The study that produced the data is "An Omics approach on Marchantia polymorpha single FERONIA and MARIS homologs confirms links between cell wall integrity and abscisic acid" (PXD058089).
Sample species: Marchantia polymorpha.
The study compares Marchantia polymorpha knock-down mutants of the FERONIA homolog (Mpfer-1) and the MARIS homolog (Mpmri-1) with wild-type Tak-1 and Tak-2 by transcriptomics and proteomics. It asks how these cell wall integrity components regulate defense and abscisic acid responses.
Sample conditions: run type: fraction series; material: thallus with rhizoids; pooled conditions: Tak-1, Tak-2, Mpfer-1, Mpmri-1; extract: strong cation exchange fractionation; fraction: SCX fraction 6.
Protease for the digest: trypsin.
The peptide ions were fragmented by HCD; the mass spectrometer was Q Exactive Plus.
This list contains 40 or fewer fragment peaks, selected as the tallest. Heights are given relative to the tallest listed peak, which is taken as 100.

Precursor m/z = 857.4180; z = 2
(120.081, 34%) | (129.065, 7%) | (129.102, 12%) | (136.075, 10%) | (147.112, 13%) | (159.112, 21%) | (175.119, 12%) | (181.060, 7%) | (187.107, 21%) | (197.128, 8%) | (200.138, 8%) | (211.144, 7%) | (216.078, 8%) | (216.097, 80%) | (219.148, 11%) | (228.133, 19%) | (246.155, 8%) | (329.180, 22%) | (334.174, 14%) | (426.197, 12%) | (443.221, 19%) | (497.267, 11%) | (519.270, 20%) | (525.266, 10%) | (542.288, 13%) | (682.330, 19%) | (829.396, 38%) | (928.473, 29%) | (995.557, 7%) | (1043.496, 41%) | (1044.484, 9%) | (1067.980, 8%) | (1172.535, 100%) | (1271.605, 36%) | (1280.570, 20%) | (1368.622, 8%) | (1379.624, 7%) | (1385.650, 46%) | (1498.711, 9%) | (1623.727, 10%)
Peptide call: TNLNVEDVFYC(+57.02)IAR - 99%
Chemical formula: C75H116N20O24S
Theoretical neutral mass: 1712.8192 Da
Precursor error: +1.3 ppm
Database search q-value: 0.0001
Protein's organism: Marchantia polymorpha
Stretches of unproven order: T1-N2, C11-I12
Fragment assignments:
(120.081, 34%) imm. F | (129.065, 7%) ? | (129.102, 12%) ? | (136.075, 10%) imm. Y | (147.112, 13%) ? | (159.112, 21%) ? | (175.119, 12%) y1 | (181.060, 7%) ? | (187.107, 21%) ? | (197.128, 8%) ? | (200.138, 8%) NL-CO internal | (211.144, 7%) ? | (216.078, 8%) ? | (216.097, 80%) b2 | (219.148, 11%) ? | (228.133, 19%) NL internal | (246.155, 8%) y2 | (329.180, 22%) b3 | (334.174, 14%) ? | (426.197, 12%) b4-NH3 | (443.221, 19%) b4 | (497.267, 11%) ? | (519.270, 20%) y4 | (525.266, 10%) b5-NH3 | (542.288, 13%) b5 | (682.330, 19%) y5 | (829.396, 38%) y6 | (928.473, 29%) y7 | (995.557, 7%) ? | (1043.496, 41%) y8 | (1044.484, 9%) ? | (1067.980, 8%) ? | (1172.535, 100%) y9 | (1271.605, 36%) y10 | (1280.570, 20%) ? | (1368.622, 8%) y11-NH3 | (1379.624, 7%) ? | (1385.650, 46%) y11 | (1498.711, 9%) y12 | (1623.727, 10%) ?